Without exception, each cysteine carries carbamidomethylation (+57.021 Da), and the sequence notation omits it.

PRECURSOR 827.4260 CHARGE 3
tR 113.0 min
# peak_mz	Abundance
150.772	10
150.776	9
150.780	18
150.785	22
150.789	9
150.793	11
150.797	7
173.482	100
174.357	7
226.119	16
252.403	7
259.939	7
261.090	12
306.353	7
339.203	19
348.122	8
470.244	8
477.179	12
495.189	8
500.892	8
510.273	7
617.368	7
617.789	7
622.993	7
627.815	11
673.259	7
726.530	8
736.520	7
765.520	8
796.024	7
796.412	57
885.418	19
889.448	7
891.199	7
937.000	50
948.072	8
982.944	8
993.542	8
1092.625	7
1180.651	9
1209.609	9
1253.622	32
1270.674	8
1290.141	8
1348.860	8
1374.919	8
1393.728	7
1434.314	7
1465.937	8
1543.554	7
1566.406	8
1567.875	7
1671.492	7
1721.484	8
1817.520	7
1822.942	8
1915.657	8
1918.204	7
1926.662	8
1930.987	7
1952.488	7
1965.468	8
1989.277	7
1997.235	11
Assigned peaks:
885.418,y9
1253.622,y13
796.412,y16++
937.000,y19++
993.542,y20++
261.090,b2
348.122,b3
495.189,b4
889.448,b8
477.179,b4-H2O
339.203,int IPQ
Likeliest peptide: MESFLPAIPQLPASLGASTADAHR
Chance of being right: 90%
Other possibilities: none close
Molecular formula: C109H174N30O34S | Calculated monoisotopic mass: 2479.2529 Da | Mass error: +1.3 ppm | Bonds covered: 7 of 23 | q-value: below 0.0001 | Protein: Arginine biosynthesis bifunctional protein ArgJ, chloroplastic (CHLRE_16g694850v5, A0A2K3CSB8) | Protein positions: 177-200

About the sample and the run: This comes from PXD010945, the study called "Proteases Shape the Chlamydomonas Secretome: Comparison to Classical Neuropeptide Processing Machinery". Derived from Chlamydomonas reinhardtii. Sample details: material: soluble secretome of mating gametes; extract: SDS-PAGE gel slice, tryptic digest. Digestion enzyme: trypsin. The mass spectrometer used was Orbitrap Fusion, with HCD as the fragmentation method.